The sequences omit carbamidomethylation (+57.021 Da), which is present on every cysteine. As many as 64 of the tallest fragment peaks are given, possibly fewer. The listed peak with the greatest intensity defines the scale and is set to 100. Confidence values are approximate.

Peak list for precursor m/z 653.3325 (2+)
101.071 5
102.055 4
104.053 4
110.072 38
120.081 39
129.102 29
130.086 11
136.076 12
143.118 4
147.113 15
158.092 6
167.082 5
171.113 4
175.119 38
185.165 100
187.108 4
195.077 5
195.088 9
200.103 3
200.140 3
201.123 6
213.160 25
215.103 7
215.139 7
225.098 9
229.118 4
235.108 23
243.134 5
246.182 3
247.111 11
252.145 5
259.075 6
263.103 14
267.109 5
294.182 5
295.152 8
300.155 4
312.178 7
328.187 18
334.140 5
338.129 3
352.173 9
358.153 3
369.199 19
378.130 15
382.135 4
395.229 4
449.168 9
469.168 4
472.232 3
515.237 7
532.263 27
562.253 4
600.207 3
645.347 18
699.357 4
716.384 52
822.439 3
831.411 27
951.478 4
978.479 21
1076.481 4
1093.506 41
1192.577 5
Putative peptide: LVDFDALYGHR
Probability correct: 0.99
Mods: none | Theoretical neutral mass: 1304.6513 Da | Backbone bonds with an ion: 10 of 10 | Protein match: Phosphopentomutase (deoB, P63925) | Location: 282-292 | Taxon: Staphylococcus aureus
Annotated peaks:
- 110.072: Imm-H
- 120.081: Imm-F
- 136.076: Imm-Y
- 158.092: y1-17
- 175.119: y1
- 185.165: a2
- 187.108: internal VD-28
- 195.088: internal GH
- 213.160: b2
- 215.103: internal VD
- 235.108: internal DF-28
- 263.103: internal DF
- 295.152: y2-17
- 300.155: internal DAL
- 312.178: y2
- 328.187: b3
- 334.140: internal FDA
- 352.173: y3-17
- 358.153: internal YGH
- 369.199: y3
- 378.130: internal DFD
- 449.168: internal DFDA
- 515.237: y4-17
- 532.263: y4
- 645.347: y5
- 699.357: y6-17
- 716.384: y6
- 831.411: y7
- 978.479: y8
- 1076.481: y9-17
- 1093.506: y9
- 1192.577: y10

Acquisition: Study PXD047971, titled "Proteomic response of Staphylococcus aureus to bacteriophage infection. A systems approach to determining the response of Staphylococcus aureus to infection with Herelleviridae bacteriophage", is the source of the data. The sample analysed here came from Staphylococcus aureus. Experimental condition: strain: SA191REV (sequence type 239); material: cells; medium: LB. Proteolytic enzyme: trypsin. MS used: Q Exactive HF.